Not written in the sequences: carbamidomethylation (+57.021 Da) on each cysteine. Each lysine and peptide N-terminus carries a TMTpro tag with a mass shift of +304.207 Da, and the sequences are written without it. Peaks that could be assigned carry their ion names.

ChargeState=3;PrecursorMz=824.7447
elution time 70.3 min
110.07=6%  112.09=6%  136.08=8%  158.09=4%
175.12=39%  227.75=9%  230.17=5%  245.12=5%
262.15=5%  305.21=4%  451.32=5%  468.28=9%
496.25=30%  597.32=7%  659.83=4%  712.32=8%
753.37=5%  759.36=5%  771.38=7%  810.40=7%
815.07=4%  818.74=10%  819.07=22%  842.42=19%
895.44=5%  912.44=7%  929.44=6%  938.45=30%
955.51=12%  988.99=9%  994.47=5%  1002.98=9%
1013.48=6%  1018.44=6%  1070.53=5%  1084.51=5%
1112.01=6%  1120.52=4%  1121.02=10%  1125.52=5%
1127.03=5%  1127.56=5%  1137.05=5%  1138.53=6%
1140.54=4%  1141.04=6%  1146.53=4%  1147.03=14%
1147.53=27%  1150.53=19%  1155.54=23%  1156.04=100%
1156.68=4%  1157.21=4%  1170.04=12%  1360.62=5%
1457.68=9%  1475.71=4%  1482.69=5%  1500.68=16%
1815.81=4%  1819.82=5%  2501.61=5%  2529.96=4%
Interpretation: no peptide assigned

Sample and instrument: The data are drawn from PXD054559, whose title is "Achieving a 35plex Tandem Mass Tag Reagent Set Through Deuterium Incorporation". The specimen is from Homo sapiens. Sample details: material: cells. Proteins were proteolysed with trypsin. Spectra were acquired by HCD fragmentation.